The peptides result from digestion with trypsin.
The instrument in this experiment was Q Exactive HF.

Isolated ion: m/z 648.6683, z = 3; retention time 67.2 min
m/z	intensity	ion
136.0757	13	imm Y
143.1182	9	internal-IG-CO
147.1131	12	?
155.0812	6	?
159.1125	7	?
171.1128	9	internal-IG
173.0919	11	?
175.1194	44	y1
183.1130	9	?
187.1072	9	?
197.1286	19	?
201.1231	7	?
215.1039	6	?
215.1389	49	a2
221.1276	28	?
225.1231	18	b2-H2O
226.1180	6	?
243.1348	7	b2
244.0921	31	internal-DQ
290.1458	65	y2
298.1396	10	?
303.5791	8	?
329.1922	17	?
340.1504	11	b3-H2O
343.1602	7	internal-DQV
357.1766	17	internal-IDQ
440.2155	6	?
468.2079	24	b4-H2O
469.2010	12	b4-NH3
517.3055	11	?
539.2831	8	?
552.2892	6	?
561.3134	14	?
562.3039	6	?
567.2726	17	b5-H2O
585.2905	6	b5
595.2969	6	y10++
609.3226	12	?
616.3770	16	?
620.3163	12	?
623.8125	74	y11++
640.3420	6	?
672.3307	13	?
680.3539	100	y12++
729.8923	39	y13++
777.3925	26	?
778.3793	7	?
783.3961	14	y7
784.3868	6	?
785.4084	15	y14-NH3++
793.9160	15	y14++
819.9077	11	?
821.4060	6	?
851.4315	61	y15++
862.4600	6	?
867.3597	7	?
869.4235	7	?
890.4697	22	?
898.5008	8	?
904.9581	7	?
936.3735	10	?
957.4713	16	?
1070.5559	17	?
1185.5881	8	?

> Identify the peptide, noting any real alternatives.
EIDQVIGSYRPPALDDR
Probability correct: 0.99
Competing matches: none close

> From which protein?
Cytochrome P450 family 2 subfamily B member 6 (CYP2B6, A0A3Q1MU42), residues 327 to 343 (shared; other genes: 2).

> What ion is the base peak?
Ion: y12++. m/z: 680.3539. Corresponds to the last 12 residues (IGSYRPPALDDR), charge 2+.

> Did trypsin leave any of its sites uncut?
It has none.